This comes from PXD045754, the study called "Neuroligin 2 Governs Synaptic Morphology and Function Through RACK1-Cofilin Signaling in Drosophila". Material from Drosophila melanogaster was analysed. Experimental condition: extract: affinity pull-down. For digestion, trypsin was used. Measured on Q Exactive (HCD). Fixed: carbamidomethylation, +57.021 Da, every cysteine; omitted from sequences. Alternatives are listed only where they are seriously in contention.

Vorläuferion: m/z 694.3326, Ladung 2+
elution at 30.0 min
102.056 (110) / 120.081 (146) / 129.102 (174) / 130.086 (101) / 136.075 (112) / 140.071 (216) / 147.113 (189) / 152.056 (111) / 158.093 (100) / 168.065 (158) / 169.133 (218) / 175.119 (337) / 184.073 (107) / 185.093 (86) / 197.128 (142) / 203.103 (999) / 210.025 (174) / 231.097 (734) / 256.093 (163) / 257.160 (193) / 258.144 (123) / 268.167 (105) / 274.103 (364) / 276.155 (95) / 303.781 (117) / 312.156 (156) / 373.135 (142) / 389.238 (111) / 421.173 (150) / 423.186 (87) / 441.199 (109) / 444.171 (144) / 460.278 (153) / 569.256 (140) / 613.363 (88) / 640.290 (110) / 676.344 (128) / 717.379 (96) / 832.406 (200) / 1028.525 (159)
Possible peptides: {"TEEPVDEQALEK": "confident"}
Mods: none; Molecular formula: C58H94N14O25; Backbone bonds with an ion: 8 of 11; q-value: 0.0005; Taxon: Drosophila melanogaster; Precursor neutral mass: 1386.651 Da; Residues whose order the peaks leave open: T1-E2, P4-V5, E7-Q8
Interpreted peaks:
* 147.113 = y1 +K
* 276.155 = y2 +E
* 389.238 = y3 +L
* 460.278 = y4 +A
* 717.379 = y6 +EQ
* 832.406 = y7 +D
* 1028.525 = y9 +PV
* 231.097 = b2 +TE
* 129.102 = y1-H2O
* 130.086 = y1-NH3
* 258.144 = y2-H2O
* 203.103 = a2
* 169.133 = internal PV-CO
* 197.128 = internal PV
* 312.156 = internal PVD
* 373.135 = internal DEQ
* 441.199 = internal EPVD
* 444.171 = internal DEQA
* 569.256 = internal PVDEQ
* 640.290 = internal PVDEQA
* 102.056 = immonium E